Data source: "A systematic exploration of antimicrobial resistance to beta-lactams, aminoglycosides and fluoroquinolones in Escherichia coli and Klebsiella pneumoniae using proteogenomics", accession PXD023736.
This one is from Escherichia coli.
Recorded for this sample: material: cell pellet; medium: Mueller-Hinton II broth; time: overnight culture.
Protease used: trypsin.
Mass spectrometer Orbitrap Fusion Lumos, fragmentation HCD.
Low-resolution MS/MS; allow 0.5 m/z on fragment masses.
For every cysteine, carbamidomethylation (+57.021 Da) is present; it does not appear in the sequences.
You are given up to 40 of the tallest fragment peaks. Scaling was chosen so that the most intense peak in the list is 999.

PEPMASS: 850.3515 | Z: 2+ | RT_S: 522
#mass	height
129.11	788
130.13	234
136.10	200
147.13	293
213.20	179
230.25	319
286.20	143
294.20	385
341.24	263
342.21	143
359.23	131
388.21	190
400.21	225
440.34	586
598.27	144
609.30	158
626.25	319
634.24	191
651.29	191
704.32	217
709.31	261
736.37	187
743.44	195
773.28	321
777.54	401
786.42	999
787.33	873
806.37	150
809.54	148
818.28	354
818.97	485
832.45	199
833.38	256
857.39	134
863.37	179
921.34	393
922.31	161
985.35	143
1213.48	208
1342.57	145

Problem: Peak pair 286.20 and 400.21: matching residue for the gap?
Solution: The two peaks differ by 114.01; this matches asparagine (N), residue mass 114.04.

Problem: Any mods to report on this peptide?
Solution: Yes. On the peptide: oxidation on M6 and oxidation on M12.

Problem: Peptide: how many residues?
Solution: 13 residues.

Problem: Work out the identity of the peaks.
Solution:
147.13  y1
294.20  y2
286.20  b2
400.21  b3
626.25  b5
773.28  b6
985.35  b8
777.54  b12²⁺
129.11  y1-H2O
609.30  b5-NH3
598.27  a5
136.10  immonium Y

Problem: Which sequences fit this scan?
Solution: ERNPEM(+15.99)PDYEEM(+15.99)K
ID confidence: 99%

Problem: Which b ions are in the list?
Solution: b2, b3, b5, b6, b8 and b12.

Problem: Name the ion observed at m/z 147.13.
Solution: m/z 147.13 is assigned as y1, that is, the last residue (K), charge 1+.